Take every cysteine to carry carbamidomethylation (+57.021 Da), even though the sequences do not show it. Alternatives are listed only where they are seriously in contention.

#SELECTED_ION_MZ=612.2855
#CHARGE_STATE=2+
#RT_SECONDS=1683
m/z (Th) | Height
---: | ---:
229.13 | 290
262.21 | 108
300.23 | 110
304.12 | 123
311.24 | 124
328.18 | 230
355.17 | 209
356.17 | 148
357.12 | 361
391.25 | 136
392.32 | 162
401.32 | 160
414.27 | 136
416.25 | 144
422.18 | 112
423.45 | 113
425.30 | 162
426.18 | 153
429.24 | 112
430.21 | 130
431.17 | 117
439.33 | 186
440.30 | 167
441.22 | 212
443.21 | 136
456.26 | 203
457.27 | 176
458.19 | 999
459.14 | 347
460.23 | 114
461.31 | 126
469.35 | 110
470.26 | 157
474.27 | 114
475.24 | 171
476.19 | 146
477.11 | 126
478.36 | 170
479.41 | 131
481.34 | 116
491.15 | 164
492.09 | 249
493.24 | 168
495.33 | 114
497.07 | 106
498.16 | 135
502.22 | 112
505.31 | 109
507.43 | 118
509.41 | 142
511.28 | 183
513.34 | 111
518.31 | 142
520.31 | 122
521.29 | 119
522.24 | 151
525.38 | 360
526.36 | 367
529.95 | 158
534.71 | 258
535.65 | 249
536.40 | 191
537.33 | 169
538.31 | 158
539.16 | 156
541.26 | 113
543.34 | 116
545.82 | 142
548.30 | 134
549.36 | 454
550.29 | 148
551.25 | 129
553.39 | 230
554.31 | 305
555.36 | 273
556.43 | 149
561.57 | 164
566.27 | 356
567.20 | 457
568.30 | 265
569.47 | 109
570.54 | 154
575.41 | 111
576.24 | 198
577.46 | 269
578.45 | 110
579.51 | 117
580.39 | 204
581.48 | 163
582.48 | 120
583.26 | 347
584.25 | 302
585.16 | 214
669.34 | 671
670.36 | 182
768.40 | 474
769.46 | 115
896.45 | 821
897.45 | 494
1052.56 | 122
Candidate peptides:
* NGGVQVDEYSR, 0.99
Mods: none
Elemental formula: C50H78N16O20
Bonds covered: 8 of 10
Precursor neutral mass: 1222.556 Da
Residues the ladder does not order: N1-G2, S10-R11
Assigned peaks: {"b3": 229.13, "y2": 262.21, "a4": 300.23, "b4-NH3": 311.24, "b4": 328.18, "y3": 425.30, "b5": 456.26, "y4": 554.31, "y5": 669.34, "y6": 768.40, "y6 13C": 769.46, "y7": 896.45, "y7 13C": 897.45, "y9": 1052.56}

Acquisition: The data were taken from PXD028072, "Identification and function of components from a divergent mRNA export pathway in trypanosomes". The sample is from Trypanosoma cruzi Dm28c. Sample conditions: strain: Dm28c; genotype: wild type. Digested with trypsin. Spectra from LTQ Orbitrap XL ETD. Fragment m/z values are accurate only to about 0.5.